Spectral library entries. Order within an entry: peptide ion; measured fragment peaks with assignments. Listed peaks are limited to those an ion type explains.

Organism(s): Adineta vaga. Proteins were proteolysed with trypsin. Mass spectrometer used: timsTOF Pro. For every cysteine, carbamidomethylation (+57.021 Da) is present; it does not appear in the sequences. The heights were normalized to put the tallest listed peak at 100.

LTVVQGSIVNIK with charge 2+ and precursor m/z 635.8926
296.20 = 40 <b3-18>
314.21 = 14 <b3>
327.20 = 3 <internal-VVQ>
357.21 = 10 <y3-17>
374.24 = 13 <y3>
386.20 = 3 <internal-QGSI>
413.28 = 7 <b4>
420.75 = 8 <y8-18^2>
429.76 = 6 <y8^2>
473.31 = 24 <y4>
479.29 = 4 <y9^2>
541.33 = 5 <b5>
586.39 = 9 <y5>
673.43 = 19 <y6>
712.44 = 3 <y7-18>
730.45 = 100 <y7>
840.49 = 15 <y8-18>
841.48 = 36 <y8-17>
858.50 = 81 <y8>
940.55 = 3 <y9-17>
941.55 = 3 <y9-17 M+1>
957.57 = 65 <y9>
1056.64 = 21 <y10>
1157.69 = 5 <y11>
Estimated confidence: 99%

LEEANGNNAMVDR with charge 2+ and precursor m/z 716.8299
215.14 = 7 <a2>
259.09 = 10 <internal-EE>
290.14 = 22 <y2>
312.12 = 6 <internal-EEA-18>
330.13 = 10 <internal-EEA>
372.18 = 38 <b3>
389.21 = 43 <y3>
438.70 = 8 <y8^2>
443.21 = 13 <b4>
495.73 = 7 <y9^2>
496.23 = 7 <y9^2 M+1>
520.26 = 55 <y4>
531.24 = 8 <y10^2>
539.25 = 10 <b5-18>
540.23 = 8 <b5-17>
591.29 = 40 <y5>
595.77 = 10 <y11^2>
596.27 = 15 <b6-18>
614.28 = 14 <b6>
651.28 = 8 <y12-18^2>
688.31 = 8 <y6-17>
705.34 = 45 <y6>
707.83 = 10 <p-18^2>
708.32 = 20 <p-17^2>
708.82 = 26 <p-17^2 M+1>
819.38 = 43 <y7>
876.40 = 100 <y8>
973.42 = 14 <y9-17>
990.44 = 93 <y9>
1061.48 = 54 <y10>
1173.50 = 12 <y11-17>
1190.52 = 33 <y11>
Estimated confidence: 99%

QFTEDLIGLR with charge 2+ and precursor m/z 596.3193
248.14 = 13 <a2>
259.10 = 10 <b2-17>
271.18 = 9 <y2-17>
288.20 = 7 <y2>
345.23 = 49 <y3>
346.13 = 13 <internal-TED>
359.17 = 11 <b3-18>
360.15 = 8 <b3-17>
458.31 = 42 <y4>
488.22 = 7 <b4-18>
489.21 = 11 <b4-17>
571.39 = 71 <y5>
587.32 = 98 <p-18^2>
603.24 = 13 <b5-18>
604.22 = 23 <b5-17>
686.42 = 99 <y6>
717.31 = 11 <b6-17>
797.45 = 11 <y7-18>
815.46 = 73 <y7>
916.51 = 100 <y8>
1063.59 = 11 <y9>
Estimated confidence: 99%